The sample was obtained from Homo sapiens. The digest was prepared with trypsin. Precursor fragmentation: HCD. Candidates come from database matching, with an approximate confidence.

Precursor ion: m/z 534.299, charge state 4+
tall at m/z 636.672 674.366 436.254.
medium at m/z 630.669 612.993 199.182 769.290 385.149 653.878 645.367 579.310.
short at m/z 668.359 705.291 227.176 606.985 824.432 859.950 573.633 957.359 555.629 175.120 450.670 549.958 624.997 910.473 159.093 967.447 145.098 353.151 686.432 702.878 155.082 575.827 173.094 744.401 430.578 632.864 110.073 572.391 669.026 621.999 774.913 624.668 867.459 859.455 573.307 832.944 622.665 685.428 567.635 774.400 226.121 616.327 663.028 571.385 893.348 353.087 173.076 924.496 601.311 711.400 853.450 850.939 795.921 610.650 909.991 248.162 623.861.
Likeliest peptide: ILATAGWDHRIRVFHWR
Confidence: near certain, 99%
PTMs: none | Formula: C100H148N32O21 | Calculated monoisotopic mass: 2133.1497 Da | Matched intensity: 65% | Protein's organism: Homo sapiens | Order not fixed by the main ion series: G6-D8, H9-R12, V13-W16
Fragment assignments:
636.672: y15+++
674.366: y16+++
436.254: y9+++
612.993: y14+++
199.182: a2+
653.878: y9++
645.367: y9-NH3++
579.310: y13+++
227.176: b2+
824.432: y12-NH3++
859.950: y13-NH3++
555.629: y12+++
175.120: y1+
910.473: y14-NH3++
159.093: imm(W)
145.098: internal-AT-CO
702.878: y10-NH3++
155.082: internal-AT-H2O
173.094: internal-AT
744.401: y5+
110.073: imm(H)
859.455: y13-H2O++
832.944: y12++
795.921: y11-NH3++